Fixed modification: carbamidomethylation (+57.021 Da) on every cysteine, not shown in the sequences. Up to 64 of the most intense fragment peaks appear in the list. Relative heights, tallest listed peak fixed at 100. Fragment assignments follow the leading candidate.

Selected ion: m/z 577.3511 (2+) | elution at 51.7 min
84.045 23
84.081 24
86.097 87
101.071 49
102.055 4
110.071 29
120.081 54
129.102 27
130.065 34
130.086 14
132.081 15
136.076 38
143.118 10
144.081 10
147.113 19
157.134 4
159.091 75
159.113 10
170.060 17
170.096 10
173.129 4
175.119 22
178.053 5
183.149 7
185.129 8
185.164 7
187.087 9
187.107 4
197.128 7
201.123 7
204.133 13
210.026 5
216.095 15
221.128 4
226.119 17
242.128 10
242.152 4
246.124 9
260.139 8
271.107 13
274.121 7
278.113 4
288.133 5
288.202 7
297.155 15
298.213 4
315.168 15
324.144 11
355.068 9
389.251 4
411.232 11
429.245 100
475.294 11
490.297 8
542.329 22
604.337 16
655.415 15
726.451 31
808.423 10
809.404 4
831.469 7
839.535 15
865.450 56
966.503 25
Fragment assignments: 429.245 (y4); 86.097 (immonium L/I); 101.071 (immonium Q); 726.451 (y7); 129.102 (y1-H2O); 84.081 (immonium K-NH3); 84.045 (immonium Q-NH3); 542.329 (y5); 147.113 (y1); 839.535 (y8); 655.415 (y6); 315.168 (b3); 297.155 (b3-H2O); 130.086 (y1-NH3); 204.133 (y2); 411.232 (y4-H2O); 159.113 (a2); 298.213 (int(LAL)); 187.107 (b2)
Proposed sequence: VSQLALLPQGK (0.99)
Modified residues: none; Formula: C52H92N14O15; Monoisotopic mass: 1152.6867 Da; Intensity explained: 43%; Bond coverage: 8 of 10; Neutral mass: 1152.688 Da

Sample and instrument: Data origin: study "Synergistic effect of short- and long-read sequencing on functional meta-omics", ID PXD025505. Experimental condition: organism: human gut metagenome; material: feces; clinical group: healthy; extract: protein fraction from sequential DNA/RNA/protein extraction, in-gel tryptic digest. Proteins were proteolysed with trypsin. These spectra were measured on Q Exactive HF.